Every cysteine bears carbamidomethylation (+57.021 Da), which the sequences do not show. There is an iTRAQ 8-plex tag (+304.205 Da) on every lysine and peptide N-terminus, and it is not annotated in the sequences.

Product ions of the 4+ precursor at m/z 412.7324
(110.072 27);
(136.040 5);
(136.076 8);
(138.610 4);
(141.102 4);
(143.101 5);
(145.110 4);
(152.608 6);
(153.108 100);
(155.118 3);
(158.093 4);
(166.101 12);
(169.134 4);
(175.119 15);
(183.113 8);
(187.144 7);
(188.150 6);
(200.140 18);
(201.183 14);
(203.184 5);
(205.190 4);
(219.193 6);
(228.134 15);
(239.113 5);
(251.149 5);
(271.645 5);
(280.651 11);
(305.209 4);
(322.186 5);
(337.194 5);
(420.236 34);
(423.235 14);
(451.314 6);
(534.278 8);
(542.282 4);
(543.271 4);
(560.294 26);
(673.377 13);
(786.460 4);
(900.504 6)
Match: DNTINLIHTFR, probability 99%
Precursor mass error: -2.6 ppm | Explained intensity: 52% | Observed mass: 1646.900 Da
Ions assigned:
m/z 175.12: y1
m/z 322.19: y2
m/z 423.24: y3
m/z 560.29: y4
m/z 280.65: y4 2+
m/z 673.38: y5
m/z 337.19: y5 2+
m/z 786.46: y6
m/z 900.50: y7
m/z 420.24: b1
m/z 534.28: b2
m/z 158.09: y1-NH3
m/z 542.28: y4-H2O
m/z 543.27: y4-NH3
m/z 271.65: y4-H2O 2+
m/z 200.14: int(IN-CO)
m/z 228.13: int(IN)
m/z 239.11: int(HT)
m/z 251.15: int(IH)
m/z 110.07: H immonium
m/z 305.21: tag ion

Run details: Enzyme used for proteolysis: trypsin. The instrument used was Q Exactive.